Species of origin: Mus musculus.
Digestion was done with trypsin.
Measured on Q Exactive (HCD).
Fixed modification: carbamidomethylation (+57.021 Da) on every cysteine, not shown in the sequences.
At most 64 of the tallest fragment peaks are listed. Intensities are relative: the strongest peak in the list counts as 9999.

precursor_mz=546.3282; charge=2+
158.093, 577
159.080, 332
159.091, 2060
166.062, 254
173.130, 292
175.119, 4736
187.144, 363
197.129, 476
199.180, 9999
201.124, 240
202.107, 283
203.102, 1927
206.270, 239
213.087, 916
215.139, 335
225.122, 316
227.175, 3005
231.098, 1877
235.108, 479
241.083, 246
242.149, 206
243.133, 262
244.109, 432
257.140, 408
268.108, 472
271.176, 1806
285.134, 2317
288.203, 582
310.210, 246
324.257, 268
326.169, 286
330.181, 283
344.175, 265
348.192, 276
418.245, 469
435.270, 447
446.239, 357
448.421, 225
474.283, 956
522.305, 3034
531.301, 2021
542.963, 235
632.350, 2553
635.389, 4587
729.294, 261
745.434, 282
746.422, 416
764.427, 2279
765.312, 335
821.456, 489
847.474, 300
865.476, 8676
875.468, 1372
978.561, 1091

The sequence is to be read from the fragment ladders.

The neutral mass is 1090.642 Da for the 2+ precursor at m/z 546.3282.

We read the y series from the C-terminus, starting from water plus a proton (19.018):
y1 175.119: +156.101 = R
y2 288.203: +113.084 = L/I
y3 435.270: +147.067 = F
y4 522.305: +87.035 = S
y5 635.389: +113.084 = L/I
y6 764.427: +129.038 = E
y7 865.476: +101.049 = T
y8 978.561: +113.085 = L/I
From the last y ion up to MH+: 113.09 = L/I

The matching sequence is LLTELSFLR, which has a calculated mass of 1090.639 Da. The steps do not tell L from I, so the letters chosen there are not shown by the ladders.

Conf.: firm
Peak labels: 158.093: y1-NH3, 173.130: int LS-CO, 175.119: y1, 187.144: int LT-CO, 197.129: int LT-H2O, 199.180: a2, 201.124: int LS, 203.102: int TE-CO, 213.087: int TE-H2O, 215.139: int LT, 225.122: int EL-H2O, 227.175: b2, 231.098: int TE, 235.108: int SF, 243.133: int EL, 271.176: y2-NH3, 288.203: y2, 310.210: b3-H2O, 330.181: int LSF-H2O, 348.192: int LSF, 418.245: y3-NH3, 435.270: y3, 522.305: y4, 635.389: y5, 746.422: y6-H2O, 764.427: y6, 847.474: y7-H2O, 865.476: y7, 978.561: y8
Likely interfering peptide: FHSTYEELTGWLR, charge 3, m/z 546.94; its peaks: 285.134: b2, 474.283: y3, 531.301: y4, 632.350: y5, 745.434: y6